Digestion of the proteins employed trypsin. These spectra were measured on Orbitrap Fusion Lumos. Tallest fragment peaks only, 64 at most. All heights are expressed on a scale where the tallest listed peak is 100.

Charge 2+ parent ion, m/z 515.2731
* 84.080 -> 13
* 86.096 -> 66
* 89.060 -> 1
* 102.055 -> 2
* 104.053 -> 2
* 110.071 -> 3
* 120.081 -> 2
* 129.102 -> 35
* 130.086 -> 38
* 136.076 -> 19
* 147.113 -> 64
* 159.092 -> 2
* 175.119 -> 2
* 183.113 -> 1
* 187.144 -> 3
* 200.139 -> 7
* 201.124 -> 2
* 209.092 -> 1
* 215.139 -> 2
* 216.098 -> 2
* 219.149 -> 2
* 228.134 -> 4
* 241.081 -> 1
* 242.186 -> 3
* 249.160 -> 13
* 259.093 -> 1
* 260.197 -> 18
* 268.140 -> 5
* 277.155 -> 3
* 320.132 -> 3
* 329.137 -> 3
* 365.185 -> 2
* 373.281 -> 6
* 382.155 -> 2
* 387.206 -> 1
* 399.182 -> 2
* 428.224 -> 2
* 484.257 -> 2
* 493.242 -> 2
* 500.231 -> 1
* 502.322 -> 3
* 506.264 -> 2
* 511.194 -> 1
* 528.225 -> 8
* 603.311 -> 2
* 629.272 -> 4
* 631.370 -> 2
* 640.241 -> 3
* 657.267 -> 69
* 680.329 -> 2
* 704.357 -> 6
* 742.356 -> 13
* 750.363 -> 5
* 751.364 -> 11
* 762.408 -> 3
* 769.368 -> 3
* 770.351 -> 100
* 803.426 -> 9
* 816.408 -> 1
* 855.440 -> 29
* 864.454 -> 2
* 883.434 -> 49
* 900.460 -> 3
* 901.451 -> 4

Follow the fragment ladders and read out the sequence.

Precursor m/z 515.2731, charge 2+, neutral mass 1028.532 Da.

y series read C-terminus first; origin at water plus a proton (19.018):
y1 147.113: +128.095 = K
y2 260.197: +113.084 = L/I
y3 373.281: +113.084 = L/I
y4 502.322: +129.041 = E
y5 631.370: +129.048 = E
y6 762.408: +131.038 = M
Step from the final y ion to the whole peptide (MH+): 267.13 = a gap, not read here

b series, N-terminal end first, starting from the mass of a proton (1.007):
b? 268.140: +267.133 = a gap, not read here
b? 399.182: +131.042 = M
b? 528.225: +129.043 = E
b? 657.267: +129.042 = E
b? 770.351: +113.084 = L/I
b? 883.434: +113.083 = L/I
Gap from the last b ion to MH+ - H2O: 128.09 = K

These singly charged ions give only part of the sequence: [267.133]MEELLK. L stands for leucine or isoleucine, which have the same mass.

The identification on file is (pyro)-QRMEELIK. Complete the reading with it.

(pyro)-QR weighs 267.133, for the gap of 267.133.
Whole peptide: calculated 1028.532 Da, measured 1028.532.

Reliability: 0.99
Assignments: {"84.080": "Imm-K-17", "86.096": "Imm-L/I", "102.055": "Imm-E", "104.053": "Imm-M", "129.102": "y1-18", "130.086": "y1-17", "147.113": "y1", "241.081": "internal-EE-18", "242.186": "y2-18", "259.093": "internal-EE", "260.197": "y2", "268.140": "b2", "320.132": "b5-18^2", "329.137": "b5^2", "373.281": "y3", "382.155": "b3-17", "399.182": "b3", "500.231": "a4", "502.322": "y4", "506.264": "precursor-18^2", "511.194": "b4-17", "528.225": "b4", "629.272": "a5", "631.370": "y5", "640.241": "b5-17", "657.267": "b5", "742.356": "a6", "762.408": "y6", "770.351": "b6", "855.440": "a7", "883.434": "b7"}